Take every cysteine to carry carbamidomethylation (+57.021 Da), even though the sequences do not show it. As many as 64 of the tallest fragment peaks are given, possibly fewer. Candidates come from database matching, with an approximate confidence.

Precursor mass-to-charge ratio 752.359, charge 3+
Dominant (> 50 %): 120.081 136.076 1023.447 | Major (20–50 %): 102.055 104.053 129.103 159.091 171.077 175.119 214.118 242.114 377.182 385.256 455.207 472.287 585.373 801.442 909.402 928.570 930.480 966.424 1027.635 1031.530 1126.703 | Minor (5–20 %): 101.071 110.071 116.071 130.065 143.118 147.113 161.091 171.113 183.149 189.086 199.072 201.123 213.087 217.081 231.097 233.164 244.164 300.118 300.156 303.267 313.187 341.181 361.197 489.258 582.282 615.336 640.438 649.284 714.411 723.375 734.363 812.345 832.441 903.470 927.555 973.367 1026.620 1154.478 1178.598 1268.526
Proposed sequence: STEESLSEDVFTESELSPIR
Probability: 99%
Mods: none | Calculated mass: 2254.0489 Da | Source protein: Oxidation resistance protein 1 (OXR1, Q8N573) | Protein positions: 330-349 | Neutral mass: 2254.055 Da
Fragment matches: 175.119 y1 +R, 385.256 y3 +PI, 472.287 y4 +S, 585.373 y5 +L, 714.411 y6 +E, 801.442 y7 +S, 930.480 y8 +E, 1031.530 y9 +T, 1178.598 y10 +F, 189.086 b2 +ST, 171.077 b2-H2O, 300.118 b3-H2O, 161.091 a2, 102.055 immonium E, 120.081 immonium F
Another precursor seems to contribute: TSAPSGVFLENMGGPYCQWR (3+), giving 361.197 y2, 489.258 y3, 649.284 y4, 812.345 y5, 909.402 y6, 966.424 y7, 1023.447 y8, 1154.478 y9, 1268.526 y10

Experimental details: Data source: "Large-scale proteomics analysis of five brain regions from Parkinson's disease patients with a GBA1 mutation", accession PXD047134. The sample comes from Homo sapiens. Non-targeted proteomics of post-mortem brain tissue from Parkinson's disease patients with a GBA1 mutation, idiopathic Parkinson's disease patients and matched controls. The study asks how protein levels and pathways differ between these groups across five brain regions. Conditions of this sample: material: brain tissue; clinical group: idiopathic Parkinson's disease. The proteins had been digested by trypsin. Fragment spectra were generated by HCD and measured on Q Exactive HF.